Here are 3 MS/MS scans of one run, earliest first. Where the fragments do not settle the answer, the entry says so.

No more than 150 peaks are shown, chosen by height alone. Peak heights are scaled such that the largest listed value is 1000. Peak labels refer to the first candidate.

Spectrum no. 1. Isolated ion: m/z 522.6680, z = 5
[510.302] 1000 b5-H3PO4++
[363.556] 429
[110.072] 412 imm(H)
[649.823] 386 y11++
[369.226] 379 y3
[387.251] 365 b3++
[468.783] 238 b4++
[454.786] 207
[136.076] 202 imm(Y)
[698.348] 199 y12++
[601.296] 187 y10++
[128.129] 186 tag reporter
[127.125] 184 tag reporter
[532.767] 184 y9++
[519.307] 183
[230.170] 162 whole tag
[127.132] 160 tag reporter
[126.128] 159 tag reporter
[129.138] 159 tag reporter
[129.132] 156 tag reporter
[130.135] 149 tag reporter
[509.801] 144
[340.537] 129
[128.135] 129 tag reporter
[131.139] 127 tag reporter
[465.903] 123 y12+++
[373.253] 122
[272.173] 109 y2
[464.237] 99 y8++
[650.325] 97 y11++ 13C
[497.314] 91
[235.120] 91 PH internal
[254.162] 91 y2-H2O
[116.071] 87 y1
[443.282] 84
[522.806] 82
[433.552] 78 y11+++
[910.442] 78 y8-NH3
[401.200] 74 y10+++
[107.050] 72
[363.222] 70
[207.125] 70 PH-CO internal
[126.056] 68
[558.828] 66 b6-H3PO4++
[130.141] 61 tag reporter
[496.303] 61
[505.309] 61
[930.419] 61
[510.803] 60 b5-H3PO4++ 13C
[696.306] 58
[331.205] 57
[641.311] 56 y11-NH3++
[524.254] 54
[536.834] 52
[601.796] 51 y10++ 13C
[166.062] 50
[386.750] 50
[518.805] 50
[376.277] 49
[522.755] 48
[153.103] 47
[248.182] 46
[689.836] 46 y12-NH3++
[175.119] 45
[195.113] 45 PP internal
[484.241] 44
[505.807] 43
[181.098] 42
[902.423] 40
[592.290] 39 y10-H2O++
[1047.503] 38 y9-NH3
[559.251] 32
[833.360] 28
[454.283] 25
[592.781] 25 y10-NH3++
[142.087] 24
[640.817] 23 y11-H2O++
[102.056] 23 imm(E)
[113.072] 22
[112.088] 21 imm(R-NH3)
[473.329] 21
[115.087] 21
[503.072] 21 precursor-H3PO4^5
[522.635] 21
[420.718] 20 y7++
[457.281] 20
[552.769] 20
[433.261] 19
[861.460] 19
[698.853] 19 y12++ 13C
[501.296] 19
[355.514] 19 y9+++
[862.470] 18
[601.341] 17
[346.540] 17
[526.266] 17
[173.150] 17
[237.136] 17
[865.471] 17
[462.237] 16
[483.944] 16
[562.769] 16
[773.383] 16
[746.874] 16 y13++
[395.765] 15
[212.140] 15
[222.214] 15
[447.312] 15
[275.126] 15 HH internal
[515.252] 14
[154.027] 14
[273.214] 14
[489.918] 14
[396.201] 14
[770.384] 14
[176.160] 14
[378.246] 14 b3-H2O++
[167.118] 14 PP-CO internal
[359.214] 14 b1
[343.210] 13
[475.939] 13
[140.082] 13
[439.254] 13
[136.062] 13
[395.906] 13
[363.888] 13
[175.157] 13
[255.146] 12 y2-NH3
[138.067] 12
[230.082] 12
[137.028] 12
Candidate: [TMT6plex]-EGK[TMT6plex]YT[Phospho]PPPHHSGREEPRP [0.95]
Species: Mus musculus

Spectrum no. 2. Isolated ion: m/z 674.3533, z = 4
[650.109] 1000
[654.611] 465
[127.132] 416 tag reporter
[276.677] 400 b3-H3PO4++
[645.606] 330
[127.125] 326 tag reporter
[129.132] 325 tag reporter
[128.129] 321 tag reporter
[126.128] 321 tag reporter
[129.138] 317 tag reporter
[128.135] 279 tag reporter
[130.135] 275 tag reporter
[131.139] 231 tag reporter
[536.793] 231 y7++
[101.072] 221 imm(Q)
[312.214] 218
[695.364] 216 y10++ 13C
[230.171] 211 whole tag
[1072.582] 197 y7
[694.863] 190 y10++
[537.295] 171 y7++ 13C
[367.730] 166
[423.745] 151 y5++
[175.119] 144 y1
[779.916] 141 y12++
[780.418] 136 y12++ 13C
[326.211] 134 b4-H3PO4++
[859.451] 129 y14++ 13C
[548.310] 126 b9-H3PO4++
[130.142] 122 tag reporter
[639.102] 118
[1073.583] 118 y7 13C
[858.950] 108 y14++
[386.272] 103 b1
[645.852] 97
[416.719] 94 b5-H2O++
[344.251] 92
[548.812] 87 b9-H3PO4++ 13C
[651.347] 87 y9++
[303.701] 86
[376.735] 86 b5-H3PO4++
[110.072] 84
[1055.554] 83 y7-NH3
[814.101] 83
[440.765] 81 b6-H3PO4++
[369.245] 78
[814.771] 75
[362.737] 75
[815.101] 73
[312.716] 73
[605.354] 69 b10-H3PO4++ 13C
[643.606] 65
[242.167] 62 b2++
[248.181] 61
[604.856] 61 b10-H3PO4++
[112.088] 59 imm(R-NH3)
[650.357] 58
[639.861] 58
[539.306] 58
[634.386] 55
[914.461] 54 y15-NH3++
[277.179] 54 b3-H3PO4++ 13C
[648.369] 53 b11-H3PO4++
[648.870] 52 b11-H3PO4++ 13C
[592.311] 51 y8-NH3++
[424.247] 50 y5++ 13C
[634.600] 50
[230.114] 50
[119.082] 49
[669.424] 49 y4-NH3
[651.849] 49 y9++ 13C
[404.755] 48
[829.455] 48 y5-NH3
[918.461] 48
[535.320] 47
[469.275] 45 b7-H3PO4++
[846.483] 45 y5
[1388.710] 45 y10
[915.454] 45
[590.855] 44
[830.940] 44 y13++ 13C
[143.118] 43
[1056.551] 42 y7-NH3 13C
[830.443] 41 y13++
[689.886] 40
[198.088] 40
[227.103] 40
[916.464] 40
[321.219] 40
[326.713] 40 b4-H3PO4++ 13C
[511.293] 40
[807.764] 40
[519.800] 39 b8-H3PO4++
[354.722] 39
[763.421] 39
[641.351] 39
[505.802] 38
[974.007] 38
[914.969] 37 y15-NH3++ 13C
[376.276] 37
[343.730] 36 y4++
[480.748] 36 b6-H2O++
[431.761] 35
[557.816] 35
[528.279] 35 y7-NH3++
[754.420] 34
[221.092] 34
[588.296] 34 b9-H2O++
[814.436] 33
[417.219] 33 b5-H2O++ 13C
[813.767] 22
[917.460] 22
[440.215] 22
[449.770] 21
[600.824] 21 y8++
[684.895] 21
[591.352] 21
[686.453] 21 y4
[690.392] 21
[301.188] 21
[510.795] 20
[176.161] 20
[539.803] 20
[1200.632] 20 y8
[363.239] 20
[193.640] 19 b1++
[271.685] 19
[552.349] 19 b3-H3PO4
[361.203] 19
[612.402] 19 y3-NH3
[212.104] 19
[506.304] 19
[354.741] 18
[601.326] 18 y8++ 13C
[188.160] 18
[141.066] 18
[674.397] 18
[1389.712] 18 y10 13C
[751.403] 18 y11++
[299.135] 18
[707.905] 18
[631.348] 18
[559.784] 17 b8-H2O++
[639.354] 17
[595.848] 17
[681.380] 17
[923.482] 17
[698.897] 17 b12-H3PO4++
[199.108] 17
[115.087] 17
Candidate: [TMT6plex]-RPS[Phospho]VTQGTGLSTQPEC[Carbamidomethyl]GPK[TMT6plex]R [0.98]
Species: Mus musculus

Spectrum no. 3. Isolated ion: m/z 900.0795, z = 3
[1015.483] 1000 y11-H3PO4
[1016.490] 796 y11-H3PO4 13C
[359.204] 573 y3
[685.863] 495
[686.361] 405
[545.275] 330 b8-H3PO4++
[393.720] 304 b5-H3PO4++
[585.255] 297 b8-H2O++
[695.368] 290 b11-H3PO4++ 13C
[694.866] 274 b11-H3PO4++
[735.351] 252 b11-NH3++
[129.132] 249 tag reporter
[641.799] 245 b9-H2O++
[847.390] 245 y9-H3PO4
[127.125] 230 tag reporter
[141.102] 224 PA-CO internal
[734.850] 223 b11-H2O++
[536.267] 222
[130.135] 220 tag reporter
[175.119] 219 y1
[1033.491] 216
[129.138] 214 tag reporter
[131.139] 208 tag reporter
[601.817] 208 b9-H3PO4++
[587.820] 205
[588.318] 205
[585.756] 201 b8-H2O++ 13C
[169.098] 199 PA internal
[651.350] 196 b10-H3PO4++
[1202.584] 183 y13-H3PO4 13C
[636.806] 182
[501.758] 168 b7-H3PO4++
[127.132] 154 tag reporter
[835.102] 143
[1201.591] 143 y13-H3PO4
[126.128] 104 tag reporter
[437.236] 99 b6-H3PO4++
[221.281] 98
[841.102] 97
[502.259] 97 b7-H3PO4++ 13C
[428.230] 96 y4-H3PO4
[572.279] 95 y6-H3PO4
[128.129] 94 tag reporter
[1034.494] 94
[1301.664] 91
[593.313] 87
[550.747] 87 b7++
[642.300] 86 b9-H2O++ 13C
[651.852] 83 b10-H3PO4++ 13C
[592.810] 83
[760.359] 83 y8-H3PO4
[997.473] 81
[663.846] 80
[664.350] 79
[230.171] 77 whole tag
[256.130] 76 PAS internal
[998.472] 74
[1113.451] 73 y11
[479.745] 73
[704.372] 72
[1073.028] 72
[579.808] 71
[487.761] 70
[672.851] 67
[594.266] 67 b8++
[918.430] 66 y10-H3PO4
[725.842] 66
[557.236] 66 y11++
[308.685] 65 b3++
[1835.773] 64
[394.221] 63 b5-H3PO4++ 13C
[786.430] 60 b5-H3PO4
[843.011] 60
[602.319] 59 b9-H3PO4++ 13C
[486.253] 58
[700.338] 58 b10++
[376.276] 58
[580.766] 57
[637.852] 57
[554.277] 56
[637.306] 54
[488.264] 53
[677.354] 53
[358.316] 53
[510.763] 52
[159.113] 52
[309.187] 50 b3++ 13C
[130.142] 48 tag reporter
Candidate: [TMT6plex]-ETRTS[Phospho]SESIVSVPASSTSGS[Phospho]PSR [0.60]; or [TMT6plex]-ETRT[Phospho]SSESIVSVPASSTSGS[Phospho]PSR [0.20]
Species: Mus musculus

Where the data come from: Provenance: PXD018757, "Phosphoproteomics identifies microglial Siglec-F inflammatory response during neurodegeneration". The sample analysed here came from Mus musculus. The peptides come from proteins digested with trypsin. Acquired with HCD fragmentation.